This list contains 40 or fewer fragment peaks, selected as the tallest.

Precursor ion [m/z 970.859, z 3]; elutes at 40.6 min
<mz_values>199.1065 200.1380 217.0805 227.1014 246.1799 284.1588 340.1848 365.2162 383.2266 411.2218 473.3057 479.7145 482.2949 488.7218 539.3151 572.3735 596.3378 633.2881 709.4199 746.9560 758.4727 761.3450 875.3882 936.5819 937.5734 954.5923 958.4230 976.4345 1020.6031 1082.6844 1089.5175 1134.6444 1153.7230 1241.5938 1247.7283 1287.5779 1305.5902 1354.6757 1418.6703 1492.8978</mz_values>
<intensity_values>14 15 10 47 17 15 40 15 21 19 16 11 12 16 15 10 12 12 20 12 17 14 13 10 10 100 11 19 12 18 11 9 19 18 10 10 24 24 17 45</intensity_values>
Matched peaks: 246.1799 = y2 +VK, 473.3057 = y4 +NL, 572.3735 = y5 +V, 758.4727 = y7 +SV, 954.5923 = y9 +PV, 1082.6844 = y10 +K, 1153.7230 = y11 +A, 1492.8978 = y14 +PEL, 746.9560 = y14^2, 633.2881 = b5, 761.3450 = b6 +Q, 875.3882 = b7 +N, 976.4345 = b8 +T, 488.7218 = b8^2, 1089.5175 = b9 +I, 1305.5902 = b11 +SE, 1418.6703 = b12 +I, 936.5819 = y9-H2O, 937.5734 = y9-NH3, 958.4230 = b8-H2O, 479.7145 = b8-H2O^2, 1241.5938 = b11-CH4SO, 1287.5779 = b11-H2O, 1354.6757 = b12-CH4SO, 199.1065 = int(PE-CO), 200.1380 = int(AK), 217.0805 = int(SE), 227.1014 = int(PE), 284.1588 = int(PVS), 340.1848 = int(EIP), 383.2266 = int(PVSV), 411.2218 = int(PELA), 482.2949 = int(PVSVV), 539.3151 = int(PELAK), 596.3378 = int(PVSVVN)
Best match: KM[+15.9949]DELQNTISEIPELAKPVSVVNLVK
Est. probability: 0.99
Modified residues: oxidation on M2
Elemental formula: C128H220N32O42S
Bond coverage: 14 of 25
Protein's organism: Flavobacterium johnsoniae
Stretches of unproven order: K1-L5, S10-E11, P13-L15, P18-V19, S20-V21, N23-L24, V25-K26

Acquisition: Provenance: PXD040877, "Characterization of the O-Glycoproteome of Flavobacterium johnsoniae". Derived from Flavobacterium johnsoniae UW101. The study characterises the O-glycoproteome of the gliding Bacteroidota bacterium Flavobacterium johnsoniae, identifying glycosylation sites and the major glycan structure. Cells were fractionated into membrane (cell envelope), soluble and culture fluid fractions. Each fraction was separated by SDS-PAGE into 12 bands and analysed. Conditions of this sample: strain: UW101; material: soluble fraction; extract: SDS-PAGE gel bands, trypsin digest. The protease used was trypsin. The experiment used Orbitrap Fusion Lumos as its mass spectrometer.